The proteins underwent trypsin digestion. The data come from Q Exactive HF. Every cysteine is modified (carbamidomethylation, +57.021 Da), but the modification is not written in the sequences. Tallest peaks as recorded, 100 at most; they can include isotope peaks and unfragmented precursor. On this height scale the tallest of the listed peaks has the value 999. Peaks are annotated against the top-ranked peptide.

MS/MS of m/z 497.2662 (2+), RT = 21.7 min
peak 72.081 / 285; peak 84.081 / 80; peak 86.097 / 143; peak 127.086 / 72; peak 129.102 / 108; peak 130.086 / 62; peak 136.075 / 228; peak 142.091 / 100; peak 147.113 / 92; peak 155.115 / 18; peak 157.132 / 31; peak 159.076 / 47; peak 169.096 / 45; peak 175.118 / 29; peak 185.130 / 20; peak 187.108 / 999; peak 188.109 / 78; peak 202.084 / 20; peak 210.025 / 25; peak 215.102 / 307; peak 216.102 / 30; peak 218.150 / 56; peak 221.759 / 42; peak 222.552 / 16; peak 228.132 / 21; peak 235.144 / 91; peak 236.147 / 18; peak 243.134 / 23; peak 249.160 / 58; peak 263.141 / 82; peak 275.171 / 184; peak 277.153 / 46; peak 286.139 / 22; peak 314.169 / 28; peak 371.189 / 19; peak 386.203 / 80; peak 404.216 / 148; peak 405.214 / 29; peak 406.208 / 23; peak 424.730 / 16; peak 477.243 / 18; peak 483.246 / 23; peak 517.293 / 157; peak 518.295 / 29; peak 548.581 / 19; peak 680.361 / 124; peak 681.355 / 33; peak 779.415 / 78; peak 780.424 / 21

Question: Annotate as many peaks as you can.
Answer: y1 +K = 147.11; y2 +A = 218.15; y3 +G = 275.17; y4 +E = 404.22; y5 +I = 517.29; y6 +Y = 680.36; b2 +DV = 215.10; b3 +V = 314.17; b4 +Y = 477.24; y1-H2O = 129.10; y1-NH3 = 130.09; y4-H2O = 386.20; a2 = 187.11; int. VY-CO = 235.14; int. IE = 243.13; int. YI-CO = 249.16; int. VY = 263.14; int. YI = 277.15; V immonium = 72.08; K-NH3 immonium = 84.08; L/I immonium = 86.10; Y immonium = 136.08; a2 iso1 = 188.11; int. VY-CO iso1 = 236.15; y5 iso1 = 518.30

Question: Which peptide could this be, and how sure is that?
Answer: DVVYIEGAK (very high)